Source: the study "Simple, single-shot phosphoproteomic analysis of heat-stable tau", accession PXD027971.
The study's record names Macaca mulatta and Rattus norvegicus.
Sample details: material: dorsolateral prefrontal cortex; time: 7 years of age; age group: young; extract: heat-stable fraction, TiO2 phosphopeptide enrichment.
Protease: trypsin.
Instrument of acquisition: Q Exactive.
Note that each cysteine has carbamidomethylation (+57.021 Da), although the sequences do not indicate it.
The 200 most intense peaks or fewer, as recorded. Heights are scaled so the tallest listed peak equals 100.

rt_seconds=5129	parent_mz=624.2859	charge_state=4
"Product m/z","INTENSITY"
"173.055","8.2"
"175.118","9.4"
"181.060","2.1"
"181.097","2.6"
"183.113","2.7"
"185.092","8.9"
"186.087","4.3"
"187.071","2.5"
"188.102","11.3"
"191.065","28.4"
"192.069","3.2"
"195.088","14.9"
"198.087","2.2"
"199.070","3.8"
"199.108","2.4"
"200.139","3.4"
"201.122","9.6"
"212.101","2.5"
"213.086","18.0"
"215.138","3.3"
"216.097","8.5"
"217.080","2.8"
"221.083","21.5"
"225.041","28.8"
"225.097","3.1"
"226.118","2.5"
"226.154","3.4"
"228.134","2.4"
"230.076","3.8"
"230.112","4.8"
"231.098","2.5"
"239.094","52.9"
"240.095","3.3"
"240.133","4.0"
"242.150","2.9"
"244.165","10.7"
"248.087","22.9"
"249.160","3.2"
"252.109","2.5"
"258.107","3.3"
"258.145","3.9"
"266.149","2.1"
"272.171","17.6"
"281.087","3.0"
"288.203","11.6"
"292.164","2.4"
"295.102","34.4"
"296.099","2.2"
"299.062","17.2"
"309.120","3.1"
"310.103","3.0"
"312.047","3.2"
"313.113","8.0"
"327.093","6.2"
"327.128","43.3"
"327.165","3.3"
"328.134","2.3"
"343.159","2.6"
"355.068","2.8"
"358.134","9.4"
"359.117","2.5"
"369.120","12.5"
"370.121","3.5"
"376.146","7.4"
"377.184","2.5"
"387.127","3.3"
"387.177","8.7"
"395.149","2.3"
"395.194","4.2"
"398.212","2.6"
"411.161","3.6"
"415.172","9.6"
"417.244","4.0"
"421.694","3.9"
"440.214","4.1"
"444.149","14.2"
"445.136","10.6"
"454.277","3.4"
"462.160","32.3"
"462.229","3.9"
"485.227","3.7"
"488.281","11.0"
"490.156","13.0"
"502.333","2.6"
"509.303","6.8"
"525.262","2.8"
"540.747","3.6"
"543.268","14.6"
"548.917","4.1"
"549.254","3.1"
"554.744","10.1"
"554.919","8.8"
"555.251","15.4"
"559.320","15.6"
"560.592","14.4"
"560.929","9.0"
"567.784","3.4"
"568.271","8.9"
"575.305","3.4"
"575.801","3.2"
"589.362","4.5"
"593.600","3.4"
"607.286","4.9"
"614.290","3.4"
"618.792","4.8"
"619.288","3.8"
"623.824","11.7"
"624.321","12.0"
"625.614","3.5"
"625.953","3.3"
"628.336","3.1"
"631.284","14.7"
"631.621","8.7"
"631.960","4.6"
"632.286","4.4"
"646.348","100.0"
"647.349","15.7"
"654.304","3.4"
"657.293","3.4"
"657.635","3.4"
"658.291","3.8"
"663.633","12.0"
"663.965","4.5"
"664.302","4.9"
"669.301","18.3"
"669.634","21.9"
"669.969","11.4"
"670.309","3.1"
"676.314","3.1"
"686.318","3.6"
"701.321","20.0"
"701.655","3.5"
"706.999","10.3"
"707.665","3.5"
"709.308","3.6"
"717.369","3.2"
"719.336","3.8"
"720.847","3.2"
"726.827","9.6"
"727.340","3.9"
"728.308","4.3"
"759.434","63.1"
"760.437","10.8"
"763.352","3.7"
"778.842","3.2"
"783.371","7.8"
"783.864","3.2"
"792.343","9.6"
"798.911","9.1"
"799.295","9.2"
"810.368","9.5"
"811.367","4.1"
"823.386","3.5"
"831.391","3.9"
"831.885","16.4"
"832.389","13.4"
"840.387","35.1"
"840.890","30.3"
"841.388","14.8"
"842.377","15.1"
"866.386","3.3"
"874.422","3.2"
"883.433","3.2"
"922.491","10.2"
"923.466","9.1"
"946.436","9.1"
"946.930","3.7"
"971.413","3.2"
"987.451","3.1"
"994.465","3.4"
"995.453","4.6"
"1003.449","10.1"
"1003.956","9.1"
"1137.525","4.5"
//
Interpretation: HGGYKPSDEHKTDLNPDNLQGGD
Probability correct: 0.99
Elemental formula: C104H156N32O40 | Theoretical neutral mass: 2493.1157 Da | Intensity explained: 34% | Bond coverage: 17 of 22 | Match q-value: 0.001 | Protein match: Creatine kinase B-type (CKB, A0A5F8ARU4) | Species: Macaca mulatta | Measured neutral mass: 2493.114 Da | Cleavage: one end was not made by the enzyme | Residues whose order the peaks leave open: H1-G2, P6-S7, T12-D13, P16-D17, G22-D23
Matched peaks: 173.06 (y2-H2O), 191.07 (y2), 192.07 (y2+i), 195.09 (b2), 230.08 (y3-H2O), 248.09 (y3), 252.11 (b3), 327.13 (internal-NPD), 328.13 (internal-NPD+i), 343.16 (internal-DLN), 358.13 (y4-H2O), 359.12 (y4-NH3), 376.15 (y4), 387.18 (a4), 415.17 (b4), 421.69 (b8(2+)), 440.21 (internal-DLNP), 525.26 (b5-H2O), 543.27 (b5), 554.74 (b10(2+)), 560.59 (b15(3+)), 560.93 (b15(3+)+i), 568.27 (internal-PDNLQ), 618.79 (b11(2+)), 619.29 (b11(2+)+i), 631.28 (b17(3+)), 631.62 (b17(3+)+i), 631.96 (b17(3+)+2i), 669.30 (b18(3+)), 669.63 (b18(3+)+i), 669.97 (b18(3+)+2i), 670.31 (b18(3+)+3i), 707.00 (b19(3+)), 726.83 (b13(2+)), 727.34 (b7), 783.37 (b14(2+)), 831.39 (b15-H2O(2+)), 831.89 (b15-NH3(2+)), 832.39 (b15-NH3(2+)+i), 840.39 (b15(2+)), 840.89 (b15(2+)+i), 841.39 (b15(2+)+2i), 842.38 (b8), 946.44 (b17(2+)), 946.93 (b17(2+)+i), 971.41 (b9), 1003.45 (b18(2+)), 1003.96 (b18(2+)+i)